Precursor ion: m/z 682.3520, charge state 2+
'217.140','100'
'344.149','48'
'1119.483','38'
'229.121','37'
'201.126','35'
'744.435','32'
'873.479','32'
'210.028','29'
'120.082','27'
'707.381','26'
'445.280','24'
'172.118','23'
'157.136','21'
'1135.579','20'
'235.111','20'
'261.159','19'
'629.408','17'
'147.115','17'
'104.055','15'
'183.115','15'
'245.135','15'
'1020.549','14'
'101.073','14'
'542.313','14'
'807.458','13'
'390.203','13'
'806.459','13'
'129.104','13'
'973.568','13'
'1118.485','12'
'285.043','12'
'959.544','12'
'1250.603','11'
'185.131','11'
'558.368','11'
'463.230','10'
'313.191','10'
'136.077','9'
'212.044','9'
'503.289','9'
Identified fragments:
y1 +K	147.115
y4 +NLA	445.280
y5 +I	558.368
y6 +A	629.408
y7 +D	744.435
y8 +E	873.479
y9 +F	1020.549
y10 +D	1135.579
y11 +D	1250.603
b2 +LD	229.121
b3 +D	344.149
y1-H2O	129.104
a2	201.126
Imm-F	120.082
Proposed peptide: LDDFEDAINLAK
Probability correct: 0.99
Calculated monoisotopic mass: 1362.6667 Da
Error: +16.7 ppm
Matched intensity: 41%
Bond coverage: 9 of 11
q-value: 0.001
Precursor neutral mass: 1362.689 Da

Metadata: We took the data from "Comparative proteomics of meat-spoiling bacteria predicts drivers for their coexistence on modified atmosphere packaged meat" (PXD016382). Recorded for this sample: material: bacterial cells; medium: meat simulation medium; time: exponential growth phase. Proteins were digested with trypsin. Fragmentation: HCD; instrument: Q Exactive HF-X.